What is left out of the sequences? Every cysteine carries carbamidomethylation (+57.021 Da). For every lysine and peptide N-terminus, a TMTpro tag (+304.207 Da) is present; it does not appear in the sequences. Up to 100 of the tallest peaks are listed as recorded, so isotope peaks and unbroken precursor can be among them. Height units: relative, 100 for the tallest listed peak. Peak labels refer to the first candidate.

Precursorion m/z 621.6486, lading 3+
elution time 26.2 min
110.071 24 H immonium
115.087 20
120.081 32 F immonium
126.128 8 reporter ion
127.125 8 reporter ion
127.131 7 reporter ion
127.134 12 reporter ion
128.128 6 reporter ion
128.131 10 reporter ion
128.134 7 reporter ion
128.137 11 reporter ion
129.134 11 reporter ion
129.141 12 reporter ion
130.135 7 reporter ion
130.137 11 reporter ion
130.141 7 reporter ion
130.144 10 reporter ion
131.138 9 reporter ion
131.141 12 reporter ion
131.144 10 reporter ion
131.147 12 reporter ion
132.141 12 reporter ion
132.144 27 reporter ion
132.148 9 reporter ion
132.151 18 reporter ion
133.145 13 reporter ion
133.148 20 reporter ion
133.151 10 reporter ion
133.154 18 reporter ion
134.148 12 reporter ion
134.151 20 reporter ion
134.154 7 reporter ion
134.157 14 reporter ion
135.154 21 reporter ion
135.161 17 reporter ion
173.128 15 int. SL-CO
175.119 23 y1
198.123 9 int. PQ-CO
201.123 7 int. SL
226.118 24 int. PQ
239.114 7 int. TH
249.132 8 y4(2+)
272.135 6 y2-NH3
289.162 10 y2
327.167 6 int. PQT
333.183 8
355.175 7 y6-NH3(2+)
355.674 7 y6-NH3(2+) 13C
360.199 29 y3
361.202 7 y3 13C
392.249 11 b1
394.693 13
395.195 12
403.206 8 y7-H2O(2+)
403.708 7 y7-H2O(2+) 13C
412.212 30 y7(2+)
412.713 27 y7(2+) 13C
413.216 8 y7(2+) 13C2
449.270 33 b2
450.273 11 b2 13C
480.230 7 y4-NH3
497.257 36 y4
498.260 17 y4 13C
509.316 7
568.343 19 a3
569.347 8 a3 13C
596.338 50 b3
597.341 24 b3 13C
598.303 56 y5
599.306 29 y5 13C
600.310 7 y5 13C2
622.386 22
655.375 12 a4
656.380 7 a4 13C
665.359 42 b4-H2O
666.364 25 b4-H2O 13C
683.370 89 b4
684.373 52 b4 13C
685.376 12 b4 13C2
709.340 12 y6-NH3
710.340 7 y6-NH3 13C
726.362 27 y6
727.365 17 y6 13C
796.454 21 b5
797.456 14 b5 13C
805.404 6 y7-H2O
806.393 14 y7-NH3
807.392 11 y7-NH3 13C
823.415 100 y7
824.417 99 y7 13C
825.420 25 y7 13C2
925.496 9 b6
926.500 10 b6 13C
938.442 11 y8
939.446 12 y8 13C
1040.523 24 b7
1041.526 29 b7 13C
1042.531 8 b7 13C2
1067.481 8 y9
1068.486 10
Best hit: SGFSLEDPQTHANR
Match probability: 99%
Mods: only the fixed ones
Molecular formula: C73[13C]7H124N22[15N]2O27
Cleavages seen: 13 of 13
Source protein: Heat shock protein HSP 90-alpha (HSP90AA1, P07900)
Specificity: one end was not made by the enzyme
Order taken from the database: none

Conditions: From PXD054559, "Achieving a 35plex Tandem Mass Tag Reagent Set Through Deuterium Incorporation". The sample was sourced from Homo sapiens. Experimental condition: material: cells. Proteins were subjected to digestion with trypsin. Peptide fragmentation: HCD.